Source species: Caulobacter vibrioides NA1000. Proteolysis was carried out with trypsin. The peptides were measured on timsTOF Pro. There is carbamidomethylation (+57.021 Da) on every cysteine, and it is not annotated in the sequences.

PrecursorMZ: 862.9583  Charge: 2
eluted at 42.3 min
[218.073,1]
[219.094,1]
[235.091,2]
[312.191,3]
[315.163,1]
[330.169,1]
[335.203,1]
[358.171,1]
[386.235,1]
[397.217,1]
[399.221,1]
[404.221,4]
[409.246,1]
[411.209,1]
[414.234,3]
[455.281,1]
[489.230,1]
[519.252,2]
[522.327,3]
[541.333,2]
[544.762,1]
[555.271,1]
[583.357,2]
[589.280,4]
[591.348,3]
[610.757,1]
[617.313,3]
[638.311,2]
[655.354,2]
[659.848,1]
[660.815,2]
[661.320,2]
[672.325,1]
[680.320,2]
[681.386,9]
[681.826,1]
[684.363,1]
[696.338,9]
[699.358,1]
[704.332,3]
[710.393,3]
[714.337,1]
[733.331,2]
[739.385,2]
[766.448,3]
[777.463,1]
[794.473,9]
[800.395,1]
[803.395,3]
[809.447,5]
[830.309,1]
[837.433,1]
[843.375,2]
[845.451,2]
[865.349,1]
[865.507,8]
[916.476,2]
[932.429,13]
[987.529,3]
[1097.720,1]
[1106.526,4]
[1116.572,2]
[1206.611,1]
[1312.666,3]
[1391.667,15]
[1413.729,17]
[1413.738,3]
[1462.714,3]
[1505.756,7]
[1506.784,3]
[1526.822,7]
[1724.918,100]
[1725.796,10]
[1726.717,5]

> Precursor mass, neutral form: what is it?
Result 1723.902 Da; calc: (m/z − 1.00728) × 2.

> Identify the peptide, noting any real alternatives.
TPLPLSQ[Deamidated]AIVNADGTAR
Estimated confidence: 0.99
Competing matches: none in contention

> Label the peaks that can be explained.
312.191 [b3]; 404.221 [y4]; 409.246 [b4]; 519.252 [y5]; 522.327 [b5]; 591.348 [b6-H2O]; 704.332 [y7]; 803.395 [y8]; 809.447 [b8]; 916.476 [y9]; 987.529 [y10]; 1116.572 [y11]; 1413.729 [y14]; 1462.714 [b15-NH3]; 1526.822 [y15]; 1724.918 [prec]

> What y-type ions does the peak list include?
y4, y5, y7, y8, y9, y10, y11, y14 and y15.

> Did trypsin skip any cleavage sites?
None.